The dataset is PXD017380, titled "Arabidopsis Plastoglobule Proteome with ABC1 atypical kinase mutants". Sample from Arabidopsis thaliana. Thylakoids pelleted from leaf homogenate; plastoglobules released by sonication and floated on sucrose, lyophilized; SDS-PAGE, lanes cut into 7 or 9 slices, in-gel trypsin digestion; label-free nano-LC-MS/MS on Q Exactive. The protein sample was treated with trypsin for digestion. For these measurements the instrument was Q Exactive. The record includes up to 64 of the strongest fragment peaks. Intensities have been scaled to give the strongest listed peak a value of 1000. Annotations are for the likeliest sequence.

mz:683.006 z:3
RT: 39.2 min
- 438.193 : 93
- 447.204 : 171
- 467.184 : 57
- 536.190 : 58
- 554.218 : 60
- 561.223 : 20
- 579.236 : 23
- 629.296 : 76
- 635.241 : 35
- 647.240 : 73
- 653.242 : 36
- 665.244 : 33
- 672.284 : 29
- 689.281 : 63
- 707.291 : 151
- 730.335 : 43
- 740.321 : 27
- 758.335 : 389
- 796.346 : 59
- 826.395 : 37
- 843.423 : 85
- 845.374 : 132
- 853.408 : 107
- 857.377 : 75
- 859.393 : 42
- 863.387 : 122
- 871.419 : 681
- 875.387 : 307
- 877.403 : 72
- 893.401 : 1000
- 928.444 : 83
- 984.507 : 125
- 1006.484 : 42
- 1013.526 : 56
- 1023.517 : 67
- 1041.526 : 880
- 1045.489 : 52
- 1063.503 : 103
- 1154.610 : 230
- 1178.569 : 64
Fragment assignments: no assignments
Potential peptides: no reliable match
Neutral mass: 2045.996 Da